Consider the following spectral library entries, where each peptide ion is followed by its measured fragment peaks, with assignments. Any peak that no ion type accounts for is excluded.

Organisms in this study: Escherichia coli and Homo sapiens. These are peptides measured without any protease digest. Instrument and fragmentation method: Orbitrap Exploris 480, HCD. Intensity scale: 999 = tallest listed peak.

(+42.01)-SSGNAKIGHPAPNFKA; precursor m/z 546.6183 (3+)
110.071: 566 immonium H
120.081: 353 immonium F
130.050: 207 b1
141.102: 199 int. PA-CO
169.097: 225 int. PA
184.108: 85 int. PN-CO
199.071: 331 b2-H2O
201.123: 111 y2-NH3
212.103: 446 int. PN
218.150: 316 y2
256.093: 148 b3-H2O
259.102: 189 int. SGN
276.171: 229 int. FK
359.171: 363 int. PNF
365.219: 122 y3
372.705: 298 y7++
380.192: 112 int. PAPN
388.147: 111 b4
436.268: 95 int. KIGH
447.725: 222 b9++
459.179: 173 b5
487.267: 228 int. PNFK
503.603: 128 y15+++
517.772: 113 y10-NH3++
527.262: 171 int. PAPNF
531.771: 204 b11++
559.292: 90 y5-NH3
576.315: 999 y5
590.335: 83 y11++
637.317: 360 b13++
647.346: 173 y6
655.355: 90 int. PAPNFK
682.354: 85 b7-H2O
682.879: 96 y13++
700.365: 108 b7
710.854: 148 b14++
744.403: 698 y7
754.905: 186 y15++
757.384: 374 b8
866.449: 212 a9
876.438: 90 b9-H2O
894.442: 788 b9
938.489: 85 y9
1062.534: 284 b11
Certainty: 0.99

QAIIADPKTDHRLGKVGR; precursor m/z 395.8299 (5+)
110.071: 150 immonium H
157.134: 105 int. AI-CO
172.108: 72 a2
175.119: 41 y1
182.094: 123 b2-H2O
183.077: 42 b2-NH3
185.128: 69 int. AI
200.103: 77 b2
226.155: 154 int. PK
230.151: 57 int. KT
232.140: 166 y2
295.175: 126 b3-H2O
300.157: 61 int. IAD
308.195: 999 y8+++
313.186: 88 b3
331.209: 126 y3
380.217: 81 y10+++
393.260: 41 y7++
409.248: 39 b4-NH3
422.919: 99 y11+++
442.229: 337 int. DPKT
453.276: 32 y8-NH3++
455.268: 591 y12+++
461.788: 558 y8++
479.297: 43 b5-H2O
517.292: 215 y14+++
519.299: 58 y9++
554.987: 38 y15+++
555.321: 47 y15+++ iso1
569.825: 236 y10++
594.325: 248 b6-H2O
633.872: 108 y11++
682.400: 121 y12++
Certainty: 0.99

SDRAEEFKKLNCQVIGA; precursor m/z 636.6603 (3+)
120.081: 73 immonium F
147.077: 351 y2
171.113: 130 int. IG
185.164: 59 int. VI-CO
213.160: 37 int. VI
228.135: 39 int. LN
232.075: 56 int. CQ
260.160: 148 y3
346.118: 54 int. NCQ
546.282: 44 b9++
559.246: 92 b5
602.820: 70 b10++
659.842: 77 b11++
688.291: 224 b6
711.345: 85 b12++
766.865: 132 b13-NH3++
775.375: 516 b13++
816.397: 235 b14-NH3++
824.909: 999 b14++
835.364: 142 b7
872.944: 48 b15-NH3++
881.450: 163 b15++
963.450: 172 b8
1091.552: 95 b9
1204.627: 44 b10
Certainty: 0.99

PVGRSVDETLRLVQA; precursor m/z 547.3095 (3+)
169.134: 861 a2
197.128: 161 b2
200.103: 340 y2-H2O
201.087: 400 y2-NH3
218.114: 111 y2
356.192: 199 b7++
420.715: 66 b8++
541.636: 141 precursor-NH3+++
569.344: 66 y5-NH3
586.370: 76 y5
597.316: 113 b11-NH3++
605.831: 469 b11++
653.864: 63 b12-NH3++
662.374: 559 b12++
682.425: 90 y6-NH3
699.451: 150 y6
711.380: 273 b7
711.907: 999 b13++
713.891: 482 y13-NH3++
722.399: 842 y13++
763.423: 577 y14-NH3++
771.934: 883 y14++
775.937: 344 b14++
783.478: 98 y7-NH3
800.500: 158 y7
840.416: 130 b8
912.519: 92 y8-NH3
929.548: 165 y8
941.471: 69 b9
Certainty: 0.99